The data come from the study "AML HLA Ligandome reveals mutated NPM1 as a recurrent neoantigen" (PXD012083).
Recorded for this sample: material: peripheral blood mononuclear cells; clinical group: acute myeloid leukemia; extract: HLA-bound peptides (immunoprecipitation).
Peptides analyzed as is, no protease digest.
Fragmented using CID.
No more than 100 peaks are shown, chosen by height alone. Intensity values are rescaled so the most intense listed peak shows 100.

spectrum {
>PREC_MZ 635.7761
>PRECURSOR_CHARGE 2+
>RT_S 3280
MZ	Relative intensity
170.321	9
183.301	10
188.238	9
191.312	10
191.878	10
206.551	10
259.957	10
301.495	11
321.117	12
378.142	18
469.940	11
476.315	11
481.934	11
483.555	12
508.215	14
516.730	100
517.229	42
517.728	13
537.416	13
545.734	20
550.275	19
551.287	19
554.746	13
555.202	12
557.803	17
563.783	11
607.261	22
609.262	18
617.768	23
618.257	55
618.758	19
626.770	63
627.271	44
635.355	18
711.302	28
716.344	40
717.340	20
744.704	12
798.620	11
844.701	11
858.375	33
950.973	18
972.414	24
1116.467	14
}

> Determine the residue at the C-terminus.
Tyrosine (Y)

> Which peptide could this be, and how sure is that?
GPGSNFRGGSDGY (0.99)

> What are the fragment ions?
555.20 y6, 711.30 y7, 858.38 y8, 972.41 y9, 1116.47 y11, 607.26 y12(2+), 716.34 b7, 516.73 b11(2+), 508.22 b11-17(2+), 626.77 p-18(2+), 517.23 b11(2+) isotope, 517.73 b11(2+) 2nd isotope, 627.27 p-18(2+) isotope